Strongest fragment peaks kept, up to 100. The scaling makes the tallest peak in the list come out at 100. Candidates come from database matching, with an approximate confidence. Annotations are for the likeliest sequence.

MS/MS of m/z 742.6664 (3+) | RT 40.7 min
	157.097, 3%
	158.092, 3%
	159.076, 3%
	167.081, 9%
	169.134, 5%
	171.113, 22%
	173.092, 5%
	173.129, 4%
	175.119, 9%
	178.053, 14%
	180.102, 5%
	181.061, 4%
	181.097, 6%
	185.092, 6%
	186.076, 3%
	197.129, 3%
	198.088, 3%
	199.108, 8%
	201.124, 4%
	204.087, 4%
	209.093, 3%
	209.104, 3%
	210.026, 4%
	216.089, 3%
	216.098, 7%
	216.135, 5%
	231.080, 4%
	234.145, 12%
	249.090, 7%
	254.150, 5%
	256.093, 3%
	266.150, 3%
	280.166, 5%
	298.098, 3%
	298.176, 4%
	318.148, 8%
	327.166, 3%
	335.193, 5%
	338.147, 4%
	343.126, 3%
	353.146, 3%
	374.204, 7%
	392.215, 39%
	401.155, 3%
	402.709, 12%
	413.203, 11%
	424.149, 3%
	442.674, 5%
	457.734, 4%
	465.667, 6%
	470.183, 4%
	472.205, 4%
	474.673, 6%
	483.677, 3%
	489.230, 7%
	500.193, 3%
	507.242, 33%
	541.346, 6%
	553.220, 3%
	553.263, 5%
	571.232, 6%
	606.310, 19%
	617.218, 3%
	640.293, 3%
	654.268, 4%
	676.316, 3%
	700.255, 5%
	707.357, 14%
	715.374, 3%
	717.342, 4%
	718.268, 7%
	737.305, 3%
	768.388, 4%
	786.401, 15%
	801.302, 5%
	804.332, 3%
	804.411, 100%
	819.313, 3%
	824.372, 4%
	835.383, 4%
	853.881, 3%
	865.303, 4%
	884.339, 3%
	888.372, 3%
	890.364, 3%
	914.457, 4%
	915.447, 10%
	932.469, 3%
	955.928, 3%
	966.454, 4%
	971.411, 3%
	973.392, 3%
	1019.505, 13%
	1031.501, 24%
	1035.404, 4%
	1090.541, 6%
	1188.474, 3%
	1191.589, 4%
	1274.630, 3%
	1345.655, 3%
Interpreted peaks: 234.15 [y2]; 335.19 [y3]; 392.22 [y4]; 507.24 [y5]; 606.31 [y6]; 707.36 [y7]; 804.41 [y8]; 402.71 [y8^2]; 932.47 [y9]; 1019.51 [y10]; 1090.54 [y11]; 1191.59 [y12]; 853.88 [y16^2]; 171.11 [b2]; 318.15 [b3]; 888.37 [b8]; 1035.40 [b9]; 216.14 [y2-18]; 374.20 [y4-18]; 489.23 [y5-18]; 786.40 [y8-18]; 914.46 [y9-18]; 915.45 [y9-17]; 457.73 [y9-18^2]; 1274.63 [y13-64]; 1345.66 [y14-64]; 254.15 [b3-64]; 824.37 [b8-64]; 971.41 [b9-64]; 159.08 [int AS]; 173.09 [int TA]; 173.13 [int TV-28]; 181.10 [int PT-18]; 198.09 [int SQ-18]; 199.11 [int PT]; 201.12 [int TV]; 209.10 [int HA]; 216.10 [int SQ]; 231.08 [int M(ox)T-18]; 249.09 [int M(ox)T]; 280.17 [int PTV-18]; 298.10 [int C(cam)H]; 298.18 [int PTV]; 327.17 [int QPT]; 413.20 [int PTVD]; 470.18 [int TC(cam)HA]; 500.19 [int TTC(cam)H]
Proposed peptide: GLM(ox)TTC(cam)HAM(ox)TASQPTVDGTSK
Confidence in the match: 99%
Runners-up: nothing close
Modifications: oxidation on M3, carbamidomethylation on C6 and oxidation on M9; Formula: C88H148N26O35S3; Theoretical neutral mass: 2224.9763 Da; Error: +0.5 ppm; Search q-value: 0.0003; Stretches of unproven order: G1-L2, C6-A8, S20-K21

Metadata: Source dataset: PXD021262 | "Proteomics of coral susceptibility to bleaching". Conditions of this sample: organism: Montipora capitata; material: coral tissue and skeletal matrix. Protease used: trypsin. Setup: Q Exactive, HCD.